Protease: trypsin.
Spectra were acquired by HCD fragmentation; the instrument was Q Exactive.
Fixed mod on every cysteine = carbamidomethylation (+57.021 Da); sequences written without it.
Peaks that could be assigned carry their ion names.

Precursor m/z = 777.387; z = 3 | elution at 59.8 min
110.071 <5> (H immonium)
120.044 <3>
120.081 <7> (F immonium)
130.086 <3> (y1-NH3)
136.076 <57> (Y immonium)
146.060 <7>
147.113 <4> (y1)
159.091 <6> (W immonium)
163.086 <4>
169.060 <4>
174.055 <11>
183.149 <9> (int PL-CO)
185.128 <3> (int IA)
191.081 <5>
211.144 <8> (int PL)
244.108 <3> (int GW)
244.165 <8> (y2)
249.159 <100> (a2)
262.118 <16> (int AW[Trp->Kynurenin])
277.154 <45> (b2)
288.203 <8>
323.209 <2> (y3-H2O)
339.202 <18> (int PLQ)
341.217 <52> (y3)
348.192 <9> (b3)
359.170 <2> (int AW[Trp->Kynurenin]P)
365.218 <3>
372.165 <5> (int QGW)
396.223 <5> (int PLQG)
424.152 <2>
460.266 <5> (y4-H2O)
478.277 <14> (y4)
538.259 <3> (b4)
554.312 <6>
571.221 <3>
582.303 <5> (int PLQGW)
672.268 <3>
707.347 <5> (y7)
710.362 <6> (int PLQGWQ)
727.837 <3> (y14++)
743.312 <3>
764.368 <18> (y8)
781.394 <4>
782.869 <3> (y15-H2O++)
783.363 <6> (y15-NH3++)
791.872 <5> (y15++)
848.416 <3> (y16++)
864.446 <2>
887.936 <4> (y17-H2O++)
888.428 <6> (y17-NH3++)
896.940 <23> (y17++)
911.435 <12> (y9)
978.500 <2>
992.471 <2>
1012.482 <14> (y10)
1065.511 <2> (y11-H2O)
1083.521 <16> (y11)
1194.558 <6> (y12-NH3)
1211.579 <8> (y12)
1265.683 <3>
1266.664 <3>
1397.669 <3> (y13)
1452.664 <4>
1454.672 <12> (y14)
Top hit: YIAW[Trp->Kynurenin]PLQGWQATFGGGDHPPK, 90%
Mods: oxidation to kynurenine on W4; Calculated mass: 2329.1280 Da; Share of listed intensity explained: 87%; Bond coverage: 17 of 20; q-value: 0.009; Protein match: Glutathione S-transferase class-mu 26 kDa isozyme (P08515); Taxon: Schistosoma japonicum; Measured neutral mass: 2329.139 Da; Order taken from the database: Y1-I2, G15-D17